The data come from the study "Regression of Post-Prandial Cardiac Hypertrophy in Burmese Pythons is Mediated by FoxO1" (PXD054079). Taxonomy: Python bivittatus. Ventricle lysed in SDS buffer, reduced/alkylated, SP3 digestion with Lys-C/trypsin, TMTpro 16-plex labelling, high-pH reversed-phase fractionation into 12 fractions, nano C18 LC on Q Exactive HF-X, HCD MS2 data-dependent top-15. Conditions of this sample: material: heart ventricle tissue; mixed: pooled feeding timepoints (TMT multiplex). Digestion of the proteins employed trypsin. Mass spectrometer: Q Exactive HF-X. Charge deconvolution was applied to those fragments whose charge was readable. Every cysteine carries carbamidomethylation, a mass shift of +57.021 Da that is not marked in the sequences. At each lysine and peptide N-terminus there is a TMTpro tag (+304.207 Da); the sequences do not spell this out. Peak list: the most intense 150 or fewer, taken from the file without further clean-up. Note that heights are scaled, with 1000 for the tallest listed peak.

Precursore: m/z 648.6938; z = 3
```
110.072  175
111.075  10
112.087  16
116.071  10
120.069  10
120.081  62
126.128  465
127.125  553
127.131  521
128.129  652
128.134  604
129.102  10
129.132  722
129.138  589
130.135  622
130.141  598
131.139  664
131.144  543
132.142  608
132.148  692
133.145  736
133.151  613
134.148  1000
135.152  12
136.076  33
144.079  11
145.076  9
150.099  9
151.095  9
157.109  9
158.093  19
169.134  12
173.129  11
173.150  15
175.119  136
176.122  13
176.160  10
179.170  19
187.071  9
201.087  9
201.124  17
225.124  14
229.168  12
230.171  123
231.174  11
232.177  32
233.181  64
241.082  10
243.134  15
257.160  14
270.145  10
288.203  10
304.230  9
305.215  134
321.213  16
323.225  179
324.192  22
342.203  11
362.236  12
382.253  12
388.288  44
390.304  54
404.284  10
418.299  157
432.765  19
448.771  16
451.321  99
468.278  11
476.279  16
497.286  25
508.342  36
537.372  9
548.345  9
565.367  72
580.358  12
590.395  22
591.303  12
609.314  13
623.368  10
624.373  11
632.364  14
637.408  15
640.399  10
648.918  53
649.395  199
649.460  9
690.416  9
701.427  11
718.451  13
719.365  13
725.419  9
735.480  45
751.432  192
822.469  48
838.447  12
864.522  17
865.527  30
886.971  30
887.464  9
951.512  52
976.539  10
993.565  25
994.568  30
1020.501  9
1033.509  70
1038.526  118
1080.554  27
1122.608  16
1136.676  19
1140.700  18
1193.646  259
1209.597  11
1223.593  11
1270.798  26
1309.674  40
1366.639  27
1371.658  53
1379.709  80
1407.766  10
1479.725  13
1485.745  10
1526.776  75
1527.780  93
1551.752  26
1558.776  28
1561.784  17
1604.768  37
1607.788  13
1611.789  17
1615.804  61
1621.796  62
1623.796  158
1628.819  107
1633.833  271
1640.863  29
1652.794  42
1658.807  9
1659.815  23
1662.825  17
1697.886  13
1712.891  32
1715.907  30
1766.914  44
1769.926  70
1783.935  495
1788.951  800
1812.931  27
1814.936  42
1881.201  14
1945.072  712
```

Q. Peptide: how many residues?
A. A total of 11 residues.

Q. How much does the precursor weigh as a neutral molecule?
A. Taking the proton mass 1.00728 off the m/z and then multiplying by 3 gives 1943.060 Da.

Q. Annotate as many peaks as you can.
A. 175.119 = y1 +R; 735.480 = y3 +QK; 864.522 = y4 +E; 432.765 = y4++; 993.565 = y5 +E; 497.286 = y5++; 1122.608 = y6 +E; 1193.646 = y7 +A; 1379.709 = y9 +AD; 1526.776 = y10 +F; 418.299 = b1 +L; 565.367 = b2 +F; 751.432 = b4 +AD; 822.469 = b5 +A; 951.512 = b6 +E; 1080.554 = b7 +E; 1209.597 = b8 +E; 157.109 = y1-H2O; 158.093 = y1-NH3; 590.395 = y2-NH3; 718.451 = y3-NH3; 976.539 = y5-NH3; 390.304 = a1; 537.372 = a2; 690.416 = EQK internal; 112.087 = imm(R-NH3); 120.081 = imm(F); 305.215 = cleaved tag; 126.128 = tag reporter; 127.125 = tag reporter; 127.131 = tag reporter; 128.129 = tag reporter; 128.134 = tag reporter; 129.132 = tag reporter; 129.138 = tag reporter; 130.135 = tag reporter; 130.141 = tag reporter; 131.139 = tag reporter; 131.144 = tag reporter; 132.142 = tag reporter; 132.148 = tag reporter; 133.145 = tag reporter; 133.151 = tag reporter; 134.148 = tag reporter; 135.152 = tag reporter; 176.122 = y1 M+1; 994.568 = y5 M+1; 1527.780 = y10 M+1

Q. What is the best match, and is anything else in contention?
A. LFADAEEEQKR [99%]

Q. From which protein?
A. Vesicle-fusing ATPase (NSF, A0A9F2NPE0), residues 305 to 315.

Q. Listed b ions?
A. b1, b2, b4, b5, b6, b7 and b8.

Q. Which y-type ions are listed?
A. y1, y3, y4, y5, y6, y7, y9 and y10.